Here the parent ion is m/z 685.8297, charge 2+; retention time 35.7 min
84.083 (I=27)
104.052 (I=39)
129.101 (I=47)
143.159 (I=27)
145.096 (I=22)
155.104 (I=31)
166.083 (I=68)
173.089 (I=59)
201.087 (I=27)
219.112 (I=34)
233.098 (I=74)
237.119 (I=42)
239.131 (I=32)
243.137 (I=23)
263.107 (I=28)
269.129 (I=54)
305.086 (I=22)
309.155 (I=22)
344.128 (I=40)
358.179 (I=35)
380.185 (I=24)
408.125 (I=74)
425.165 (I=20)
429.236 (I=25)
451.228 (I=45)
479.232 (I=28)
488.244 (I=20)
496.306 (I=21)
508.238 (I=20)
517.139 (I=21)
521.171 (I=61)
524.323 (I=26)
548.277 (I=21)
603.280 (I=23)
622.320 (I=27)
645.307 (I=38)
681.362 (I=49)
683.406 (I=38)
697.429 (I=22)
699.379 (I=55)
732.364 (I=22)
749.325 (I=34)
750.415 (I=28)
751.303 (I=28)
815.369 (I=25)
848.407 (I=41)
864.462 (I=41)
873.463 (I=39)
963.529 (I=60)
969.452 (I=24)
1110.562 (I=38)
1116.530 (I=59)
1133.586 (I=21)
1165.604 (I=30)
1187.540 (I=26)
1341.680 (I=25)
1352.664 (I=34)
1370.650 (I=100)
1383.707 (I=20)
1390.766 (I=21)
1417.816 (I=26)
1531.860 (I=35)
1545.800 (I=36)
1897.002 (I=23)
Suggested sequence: MEM(ox)VNKVGQTAF (prob. 80%); M(ox)EMVNKVGQTAF (prob. 15%)
Species: Homo sapiens
Marked peaks (top candidate):
m/z 1370.650: p
m/z 408.125: b3
m/z 233.098: a2
m/z 166.083: y1
m/z 963.529: y9
m/z 1116.530: b10-H2O
m/z 237.119: y2
m/z 864.462: y8
m/z 848.407: b7
m/z 344.128: b3-CH4SO
m/z 104.052: imm(M)
m/z 1110.562: y10
m/z 219.112: y2-H2O
m/z 749.325: b6
m/z 750.415: y7
m/z 622.320: y6
m/z 1187.540: b11-H2O
m/z 603.280: b11 2+
m/z 508.238: b9-H2O 2+

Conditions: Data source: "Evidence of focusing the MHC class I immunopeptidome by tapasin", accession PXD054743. Organism of origin: Homo sapiens. Conditions of this sample: strain: LCL 721.220; material: B-lymphoblast cell line; genotype: HLA-B*44:02 with tapasin; extract: MHC class I immunoaffinity purified peptides, acid eluted; fraction: 6. Peptides analyzed as is, no protease digest. The instrument in this experiment was TripleTOF 5600.